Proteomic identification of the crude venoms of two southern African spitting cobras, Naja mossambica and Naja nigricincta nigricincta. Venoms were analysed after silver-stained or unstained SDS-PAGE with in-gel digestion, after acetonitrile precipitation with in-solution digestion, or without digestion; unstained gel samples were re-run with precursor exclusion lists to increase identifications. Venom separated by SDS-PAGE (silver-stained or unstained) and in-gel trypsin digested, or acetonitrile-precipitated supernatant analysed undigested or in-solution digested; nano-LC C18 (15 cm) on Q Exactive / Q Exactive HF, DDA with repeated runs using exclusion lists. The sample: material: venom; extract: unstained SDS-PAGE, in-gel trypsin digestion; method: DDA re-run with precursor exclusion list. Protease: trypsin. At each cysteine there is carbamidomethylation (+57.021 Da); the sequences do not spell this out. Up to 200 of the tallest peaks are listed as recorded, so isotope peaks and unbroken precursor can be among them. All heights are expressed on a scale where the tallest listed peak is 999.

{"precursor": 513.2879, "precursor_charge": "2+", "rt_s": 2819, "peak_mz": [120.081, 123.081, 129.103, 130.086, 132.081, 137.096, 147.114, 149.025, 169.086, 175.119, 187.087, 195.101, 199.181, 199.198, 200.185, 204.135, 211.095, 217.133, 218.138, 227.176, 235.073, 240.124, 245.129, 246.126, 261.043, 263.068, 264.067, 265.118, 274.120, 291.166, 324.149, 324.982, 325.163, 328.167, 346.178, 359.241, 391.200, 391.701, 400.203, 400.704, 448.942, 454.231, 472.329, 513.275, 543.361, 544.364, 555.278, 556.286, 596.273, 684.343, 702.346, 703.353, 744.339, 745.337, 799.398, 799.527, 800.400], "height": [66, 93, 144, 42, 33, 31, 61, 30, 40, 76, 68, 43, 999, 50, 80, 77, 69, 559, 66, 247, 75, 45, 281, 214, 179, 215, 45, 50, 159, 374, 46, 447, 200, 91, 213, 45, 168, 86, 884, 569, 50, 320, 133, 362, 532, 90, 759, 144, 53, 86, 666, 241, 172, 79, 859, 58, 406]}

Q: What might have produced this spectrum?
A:
1. LLPFTYSGK | secure, 99%

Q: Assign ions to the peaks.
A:
| m/z | ion |
|---|---|
| 120.081 | F immonium |
| 129.103 | y1-H2O+ |
| 130.086 | y1-NH3+ |
| 147.114 | y1+ |
| 199.181 | a2+ |
| 200.185 | a2+ isotope |
| 204.135 | y2+ |
| 217.133 | internal-PF-CO |
| 218.138 | internal-PF-CO isotope |
| 227.176 | b2+ |
| 245.129 | internal-PF |
| 265.118 | internal-TY |
| 291.166 | y3+ |
| 328.167 | internal-PFT-H2O |
| 346.178 | internal-PFT |
| 391.200 | y7-H2O++ |
| 391.701 | y7-H2O++ isotope |
| 400.203 | y7++ |
| 400.704 | y7++ isotope |
| 454.231 | y4+ |
| 555.278 | y5+ |
| 556.286 | y5+ isotope |
| 596.273 | internal-PFTYS |
| 684.343 | y6-H2O+ |
| 702.346 | y6+ |
| 703.353 | y6+ isotope |
| 799.398 | y7+ |
| 800.400 | y7+ isotope |

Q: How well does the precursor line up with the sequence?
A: The theoretical m/z is 513.2869, which gives an error of +1.9 ppm.

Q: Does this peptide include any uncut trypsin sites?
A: It has none.

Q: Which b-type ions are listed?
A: b2.

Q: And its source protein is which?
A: Multiple inositol polyphosphate phosphatase 1 (MINPP1, A0A8C6Y9T7, Naja naja), residues 499 to 507.